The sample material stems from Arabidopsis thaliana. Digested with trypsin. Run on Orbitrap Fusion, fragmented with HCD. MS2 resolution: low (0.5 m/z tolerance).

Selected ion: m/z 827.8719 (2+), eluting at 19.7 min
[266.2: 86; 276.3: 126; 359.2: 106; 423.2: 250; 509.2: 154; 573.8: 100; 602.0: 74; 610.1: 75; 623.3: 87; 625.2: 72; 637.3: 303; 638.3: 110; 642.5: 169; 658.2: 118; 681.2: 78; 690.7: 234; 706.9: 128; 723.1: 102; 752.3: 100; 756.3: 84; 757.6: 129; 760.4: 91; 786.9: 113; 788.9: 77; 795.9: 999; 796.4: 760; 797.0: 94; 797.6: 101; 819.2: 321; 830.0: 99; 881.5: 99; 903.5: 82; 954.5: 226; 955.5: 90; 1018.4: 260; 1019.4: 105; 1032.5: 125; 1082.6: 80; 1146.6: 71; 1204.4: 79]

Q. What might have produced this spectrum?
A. [Acetyl]-AEEHKHEESIM[Oxidation]EK (99%)

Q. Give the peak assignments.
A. 276.3 y2+, 423.2 y3+, 509.2 b4+, 573.8 y9++, 623.3 y5+, 637.3 b5+, 638.3 b5+ isotope, 642.5 y10++, 681.2 b11-H2O++, 706.9 y11++, 752.3 y6+, 756.3 b6-H2O+, 819.2 prec-H2O++, 881.5 y7+, 903.5 b7+, 1018.4 y8+, 1019.4 y8+ isotope, 1032.5 b8+, 1146.6 y9+

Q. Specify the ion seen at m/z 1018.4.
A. The m/z 1018.4 peak is y8+, meaning the last 8 residues (HEESIMEK), charge 1+.

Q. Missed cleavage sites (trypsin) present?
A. The sequence shows 1: after K5.